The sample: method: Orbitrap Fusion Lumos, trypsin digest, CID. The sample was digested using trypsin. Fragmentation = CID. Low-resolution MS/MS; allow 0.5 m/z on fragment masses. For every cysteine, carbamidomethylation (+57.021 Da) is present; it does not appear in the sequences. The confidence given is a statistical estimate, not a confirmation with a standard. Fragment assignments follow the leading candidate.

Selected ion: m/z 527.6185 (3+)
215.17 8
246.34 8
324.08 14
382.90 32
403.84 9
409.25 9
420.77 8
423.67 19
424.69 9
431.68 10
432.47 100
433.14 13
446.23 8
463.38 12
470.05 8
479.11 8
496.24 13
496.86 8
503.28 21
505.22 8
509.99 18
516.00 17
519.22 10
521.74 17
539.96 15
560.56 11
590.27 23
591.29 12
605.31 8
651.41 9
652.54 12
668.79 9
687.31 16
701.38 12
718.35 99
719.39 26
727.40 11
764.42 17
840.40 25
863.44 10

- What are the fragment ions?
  {"246.34": "y2", "382.90": "b7^2", "409.25": "y8^2", "432.47": "b8^2", "446.23": "y4", "496.24": "b9^2", "503.28": "y5", "505.22": "b5-H2O", "521.74": "precursor-H2O^3", "539.96": "b10^2", "590.27": "y6", "591.29": "y6 isotope", "651.41": "b6", "668.79": "b13^2", "687.31": "y13^2", "718.35": "y7", "719.39": "y7 isotope", "764.42": "b7", "863.44": "b8"}

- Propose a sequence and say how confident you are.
  AHSQVQLVQSGAEVK
ID confidence: high, 99%

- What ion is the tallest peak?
  That peak, m/z 432.47, is b8^2: the first 8 residues (AHSQVQLV), charge 2+.

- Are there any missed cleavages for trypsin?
  There are none.

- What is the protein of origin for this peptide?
  Immunoglobulin heavy variable 1-2 (IGHV1-2, P23083), residues 17 to 31 (other genes whose proteins hold it: 4).